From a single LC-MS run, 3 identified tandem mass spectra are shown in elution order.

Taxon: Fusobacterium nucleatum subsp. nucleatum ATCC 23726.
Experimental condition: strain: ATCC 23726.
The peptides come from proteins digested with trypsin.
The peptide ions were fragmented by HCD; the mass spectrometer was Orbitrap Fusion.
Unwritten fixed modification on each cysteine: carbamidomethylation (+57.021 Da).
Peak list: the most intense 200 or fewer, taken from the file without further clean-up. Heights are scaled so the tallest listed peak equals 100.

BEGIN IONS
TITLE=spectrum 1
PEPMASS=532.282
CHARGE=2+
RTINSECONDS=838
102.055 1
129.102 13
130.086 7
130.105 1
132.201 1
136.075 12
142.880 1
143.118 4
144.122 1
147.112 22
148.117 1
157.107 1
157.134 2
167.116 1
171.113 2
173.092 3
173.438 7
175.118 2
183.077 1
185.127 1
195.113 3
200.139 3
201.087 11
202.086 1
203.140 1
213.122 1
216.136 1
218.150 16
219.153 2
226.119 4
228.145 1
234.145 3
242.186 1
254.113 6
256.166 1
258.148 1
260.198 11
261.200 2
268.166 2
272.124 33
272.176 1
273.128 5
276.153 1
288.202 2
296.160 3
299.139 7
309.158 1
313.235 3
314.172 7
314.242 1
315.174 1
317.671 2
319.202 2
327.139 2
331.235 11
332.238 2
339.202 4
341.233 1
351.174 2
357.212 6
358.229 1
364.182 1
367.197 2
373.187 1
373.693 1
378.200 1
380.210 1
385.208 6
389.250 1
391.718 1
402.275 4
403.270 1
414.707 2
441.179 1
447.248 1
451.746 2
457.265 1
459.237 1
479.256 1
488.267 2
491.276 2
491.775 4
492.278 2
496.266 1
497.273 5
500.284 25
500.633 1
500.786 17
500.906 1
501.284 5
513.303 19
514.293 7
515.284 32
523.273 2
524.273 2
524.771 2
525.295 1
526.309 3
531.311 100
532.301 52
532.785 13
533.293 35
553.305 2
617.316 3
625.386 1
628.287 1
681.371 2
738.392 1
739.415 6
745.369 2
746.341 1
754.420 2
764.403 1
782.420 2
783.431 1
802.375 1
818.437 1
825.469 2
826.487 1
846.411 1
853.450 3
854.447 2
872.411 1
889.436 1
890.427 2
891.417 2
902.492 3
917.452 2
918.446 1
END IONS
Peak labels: 500.284: precursor-CH4SO++, 147.112: y1+, 500.786: precursor-CH4SO++ 13C, 218.150: y2+, 129.102: y1-H2O+, 130.086: y1-NH3+, 501.284: precursor-CH4SO++ 13C2, 313.235: a3+, 617.316: b5+, 853.450: b8-CH4SO+, 200.139: y2-H2O+, 488.267: b4+, 681.371: b6-CH4SO+, 745.369: b6+, 917.452: b8+, 319.202: y3+, 414.707: b7-H2O++, 854.447: b8-CH4SO+ 13C, 219.153: y2+ 13C, 782.420: b7-CH4SO+, 523.273: precursor-H2O++, 890.427: y8-NH3+, 148.117: y1+ 13C, 889.436: y8-H2O+, 309.158: b5++, 846.411: b7+, 130.105: y1-H2O+ 13C, 459.237: b8++, 314.242: a3+ 13C, 373.187: b6++, 341.233: b3+, 447.248: y4+, 364.182: b6-H2O++, 228.145: b2+, 102.055: Imm-E
ID: RAIM[Oxidation]EQTAK - 0.99

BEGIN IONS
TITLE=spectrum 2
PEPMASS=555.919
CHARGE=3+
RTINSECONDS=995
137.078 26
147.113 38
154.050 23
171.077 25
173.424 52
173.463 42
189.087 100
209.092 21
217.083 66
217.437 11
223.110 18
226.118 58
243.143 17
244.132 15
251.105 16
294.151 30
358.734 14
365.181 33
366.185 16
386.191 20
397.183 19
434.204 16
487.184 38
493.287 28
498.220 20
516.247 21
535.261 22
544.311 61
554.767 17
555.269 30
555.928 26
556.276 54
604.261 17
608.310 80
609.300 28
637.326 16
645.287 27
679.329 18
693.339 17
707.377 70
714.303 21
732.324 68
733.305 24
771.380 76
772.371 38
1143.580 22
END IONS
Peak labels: 189.087: a2+, 608.310: y5+, 771.380: y6+, 707.377: y6-CH4SO+, 732.324: b7+, 217.083: b2+, 544.311: y5-CH4SO+, 147.113: y1+, 365.181: y3+, 294.151: y2+, 493.287: y4+, 645.287: b6+, 516.247: b5+, 714.303: b7-H2O+, 386.191: y6++, 223.110: int. SY-CO, 604.261: y10++, 251.105: int. SY, 366.185: y3+ 13C, 244.132: int. DK
ID: SENKGESYYDKAM[Oxidation]K - 0.99

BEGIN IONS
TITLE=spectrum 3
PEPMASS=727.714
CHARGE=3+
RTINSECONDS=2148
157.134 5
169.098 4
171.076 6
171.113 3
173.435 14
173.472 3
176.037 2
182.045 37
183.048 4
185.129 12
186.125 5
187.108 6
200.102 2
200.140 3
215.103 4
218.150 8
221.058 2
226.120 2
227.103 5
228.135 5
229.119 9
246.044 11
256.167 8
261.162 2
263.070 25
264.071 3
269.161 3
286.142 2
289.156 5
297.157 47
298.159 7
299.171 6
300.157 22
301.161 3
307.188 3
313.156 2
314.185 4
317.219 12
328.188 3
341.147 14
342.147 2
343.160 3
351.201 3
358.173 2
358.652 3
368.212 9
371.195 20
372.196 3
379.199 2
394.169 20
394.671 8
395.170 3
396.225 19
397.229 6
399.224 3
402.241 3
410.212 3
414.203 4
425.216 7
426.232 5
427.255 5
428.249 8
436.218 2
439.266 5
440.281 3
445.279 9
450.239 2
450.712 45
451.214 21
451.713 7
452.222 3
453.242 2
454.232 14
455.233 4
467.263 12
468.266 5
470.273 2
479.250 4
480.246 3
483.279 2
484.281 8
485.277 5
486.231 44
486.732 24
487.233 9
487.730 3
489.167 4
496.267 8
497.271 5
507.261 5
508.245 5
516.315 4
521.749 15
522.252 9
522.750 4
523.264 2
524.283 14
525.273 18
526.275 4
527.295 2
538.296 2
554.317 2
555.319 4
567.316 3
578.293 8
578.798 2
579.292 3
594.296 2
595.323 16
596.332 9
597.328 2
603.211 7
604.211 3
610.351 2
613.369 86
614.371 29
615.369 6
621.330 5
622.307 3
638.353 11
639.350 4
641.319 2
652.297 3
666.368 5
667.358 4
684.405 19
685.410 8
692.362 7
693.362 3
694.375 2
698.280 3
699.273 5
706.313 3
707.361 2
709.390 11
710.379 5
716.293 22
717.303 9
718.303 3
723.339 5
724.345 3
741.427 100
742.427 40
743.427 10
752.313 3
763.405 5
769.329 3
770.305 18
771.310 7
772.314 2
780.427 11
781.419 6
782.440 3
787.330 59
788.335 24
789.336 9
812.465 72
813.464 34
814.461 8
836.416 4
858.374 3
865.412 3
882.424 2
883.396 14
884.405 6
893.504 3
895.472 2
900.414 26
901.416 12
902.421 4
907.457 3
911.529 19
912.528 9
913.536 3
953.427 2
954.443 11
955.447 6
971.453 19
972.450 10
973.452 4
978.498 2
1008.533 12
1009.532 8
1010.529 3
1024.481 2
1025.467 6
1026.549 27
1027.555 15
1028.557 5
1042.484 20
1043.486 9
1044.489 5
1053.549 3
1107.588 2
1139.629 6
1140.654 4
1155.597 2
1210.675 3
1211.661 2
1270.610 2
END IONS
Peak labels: 741.427: y8+, 613.369: y6+, 812.465: y9+, 787.330: b7+, 297.157: int. PAQ, 742.427: y8+ 13C, 813.464: y9+ 13C, 614.371: y6+ 13C, 900.414: b8+, 263.070: b2+, 788.335: b7+ 13C, 716.293: b6+, 300.157: int. ALD, 1042.484: b10+, 371.195: int. AALD, 396.225: int. PAQV, 971.453: b9+, 684.405: y7+, 911.529: y10+, 770.305: b7-NH3+, 454.232: int. PENL, 883.396: b8-NH3+, 341.147: int. PEN, 317.219: y3+, 467.263: int. PAQVA, 901.416: b8+ 13C, 185.129: int. LA, 638.353: int. PENLAL, 743.427: y8+ 13C2, 972.450: b9+ 13C, 1043.486: b10+ 13C, 789.336: b7+ 13C2, 717.303: b6+ 13C, 229.119: int. LD, 445.279: y4+, 912.528: y10+ 13C, 814.461: y9+ 13C2, 685.410: y7+ 13C, 218.150: y2+, 428.249: y4-NH3+, 256.167: int. ALA, 298.159: int. PAQ 13C, 603.211: b5+, 771.310: b7-NH3+ 13C, 187.108: int. DV-CO, 884.405: b8-NH3+ 13C, 1025.467: b10-NH3+, 615.369: y6+ 13C2, 397.229: int. PAQV 13C, 299.171: int. NLA, 157.134: int. LA-CO, 699.273: b6-NH3+, 227.103: int. PE, 468.266: int. PAQVA 13C, 228.135: int. NL, 1044.489: b10+ 13C2, 902.421: b8+ 13C2, 169.098: int. AP, 215.103: int. DV, 489.167: b4+, 836.416: b8-CH4SO+, 516.315: y5+, 455.233: int. PENL 13C, 973.452: b9+ 13C2, 1210.675: y13+, 301.161: int. ALD 13C, 718.303: b6+ 13C2, 372.196: int. AALD 13C, 328.188: int. LDV, 907.457: b9-CH4SO+, 264.071: b2+ 13C, 307.188: y6++, 399.224: int. ALDV, 171.113: int. VA, 200.140: y2-H2O+, 604.211: b5+ 13C, 652.297: b6-CH4SO+, 343.160: int. DVAG, 698.280: b6-H2O+, 913.536: y10+ 13C2, 200.102: int. AQ, 597.328: y13-NH3++, 342.147: int. PEN 13C, 1270.610: b12+, 1024.481: b10-H2O+, 286.142: int. DVA, 772.314: b7-NH3+ 13C2, 226.120: int. GAP
ID: DM[Oxidation]PENLALAALDVAGAPAQVAK - 0.99